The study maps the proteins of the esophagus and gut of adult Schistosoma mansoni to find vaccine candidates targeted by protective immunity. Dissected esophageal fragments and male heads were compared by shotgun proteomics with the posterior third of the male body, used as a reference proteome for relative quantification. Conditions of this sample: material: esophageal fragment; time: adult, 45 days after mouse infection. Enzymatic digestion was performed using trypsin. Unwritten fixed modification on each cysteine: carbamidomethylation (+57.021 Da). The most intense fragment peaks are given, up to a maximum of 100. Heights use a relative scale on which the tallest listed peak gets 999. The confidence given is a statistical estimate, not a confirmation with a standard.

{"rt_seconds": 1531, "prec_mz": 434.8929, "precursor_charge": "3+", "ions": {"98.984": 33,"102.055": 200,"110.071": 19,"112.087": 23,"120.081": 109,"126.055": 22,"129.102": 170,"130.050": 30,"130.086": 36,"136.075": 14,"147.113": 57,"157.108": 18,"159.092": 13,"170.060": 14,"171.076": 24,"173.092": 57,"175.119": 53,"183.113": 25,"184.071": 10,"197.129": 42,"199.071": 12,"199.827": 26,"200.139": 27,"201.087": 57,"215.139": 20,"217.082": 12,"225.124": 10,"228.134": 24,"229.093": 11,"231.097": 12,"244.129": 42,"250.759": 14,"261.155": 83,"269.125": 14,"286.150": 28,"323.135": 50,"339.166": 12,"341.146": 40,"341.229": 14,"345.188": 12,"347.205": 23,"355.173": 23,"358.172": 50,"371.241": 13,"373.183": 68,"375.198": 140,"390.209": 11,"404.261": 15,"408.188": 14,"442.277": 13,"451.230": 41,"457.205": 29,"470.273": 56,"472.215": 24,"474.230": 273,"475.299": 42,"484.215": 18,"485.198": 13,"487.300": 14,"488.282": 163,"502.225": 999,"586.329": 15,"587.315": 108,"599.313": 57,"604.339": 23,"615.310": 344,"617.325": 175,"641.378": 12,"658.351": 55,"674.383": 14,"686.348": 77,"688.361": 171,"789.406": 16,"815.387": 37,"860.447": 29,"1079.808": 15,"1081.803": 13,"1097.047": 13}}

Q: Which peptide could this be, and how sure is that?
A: RESEIAELNNK 99%

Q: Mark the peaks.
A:
y1: 147.113
y2: 261.155
y3: 375.198
y4: 488.282
y5: 617.325
y6: 688.361
b2: 286.150
b3: 373.183
b4: 502.225
b5: 615.310
b6: 686.348
b7: 815.387
y1-H2O: 129.102
y1-NH3: 130.086
y2-NH3: 244.129
y3-NH3: 358.172
y4-H2O: 470.273
y5-H2O: 599.313
b2-NH3: 269.125
b3-H2O: 355.173
b4-H2O: 484.215
b4-NH3: 485.198
a3: 345.188
a4: 474.230
a5: 587.315
a6: 658.351
int(AE-CO): 173.092
int(ES-H2O): 199.071
int(LN-CO): 200.139
int(AE): 201.087
int(ES): 217.082
int(LN): 228.134
int(NN): 229.093
immonium E: 102.055
immonium R-NH3: 112.087